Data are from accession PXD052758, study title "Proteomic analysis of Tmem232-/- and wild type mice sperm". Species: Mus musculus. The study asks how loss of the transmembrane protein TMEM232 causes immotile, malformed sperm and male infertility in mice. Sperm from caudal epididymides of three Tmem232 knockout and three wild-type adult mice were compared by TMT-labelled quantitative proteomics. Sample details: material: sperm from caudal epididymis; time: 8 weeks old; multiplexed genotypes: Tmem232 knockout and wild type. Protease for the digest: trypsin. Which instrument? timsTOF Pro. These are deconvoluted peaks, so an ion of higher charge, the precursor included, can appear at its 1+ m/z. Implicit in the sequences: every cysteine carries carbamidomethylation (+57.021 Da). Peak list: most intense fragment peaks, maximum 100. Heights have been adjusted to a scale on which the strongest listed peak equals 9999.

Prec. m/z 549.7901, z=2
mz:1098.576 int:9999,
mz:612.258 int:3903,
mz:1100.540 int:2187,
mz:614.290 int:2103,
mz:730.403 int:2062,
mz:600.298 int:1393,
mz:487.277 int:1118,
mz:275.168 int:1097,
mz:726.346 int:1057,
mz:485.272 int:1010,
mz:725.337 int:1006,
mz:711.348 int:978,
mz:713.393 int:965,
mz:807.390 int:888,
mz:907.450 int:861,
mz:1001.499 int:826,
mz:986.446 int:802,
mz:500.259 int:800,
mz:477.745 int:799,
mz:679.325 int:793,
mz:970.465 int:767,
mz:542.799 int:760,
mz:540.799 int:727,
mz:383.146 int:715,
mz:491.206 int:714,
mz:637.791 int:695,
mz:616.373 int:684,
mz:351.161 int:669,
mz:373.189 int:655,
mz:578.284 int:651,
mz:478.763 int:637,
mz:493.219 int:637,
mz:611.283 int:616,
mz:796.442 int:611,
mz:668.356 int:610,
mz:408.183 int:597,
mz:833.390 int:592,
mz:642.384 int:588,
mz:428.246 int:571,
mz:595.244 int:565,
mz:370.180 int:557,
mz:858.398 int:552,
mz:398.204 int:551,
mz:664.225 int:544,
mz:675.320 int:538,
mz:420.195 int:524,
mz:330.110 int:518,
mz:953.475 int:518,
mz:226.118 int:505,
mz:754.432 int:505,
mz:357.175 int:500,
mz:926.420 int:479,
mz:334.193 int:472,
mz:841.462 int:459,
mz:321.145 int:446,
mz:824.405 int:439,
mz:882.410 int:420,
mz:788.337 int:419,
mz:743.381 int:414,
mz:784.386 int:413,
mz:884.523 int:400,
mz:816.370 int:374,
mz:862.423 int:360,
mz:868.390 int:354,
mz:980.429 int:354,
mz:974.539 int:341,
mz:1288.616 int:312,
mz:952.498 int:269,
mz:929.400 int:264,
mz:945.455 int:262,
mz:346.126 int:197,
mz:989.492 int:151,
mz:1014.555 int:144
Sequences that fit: {"QPQEEIVQK": "95%"}
Modified residues: none | Formula: C47H79N13O17 | Calculated monoisotopic mass: 1097.5717 Da | Mass error: -5.5 ppm | Cleavage: one end was not made by the enzyme | Order not fixed by the main ion series: Q1-P2, Q3-E5, Q8-K9
Ion assignments:
226.118 b2
275.168 y2
612.258 b5
725.337 b6
807.390 b7-NH3
824.405 b7
952.498 y8-H2O
953.475 y8-NH3
1098.576 parent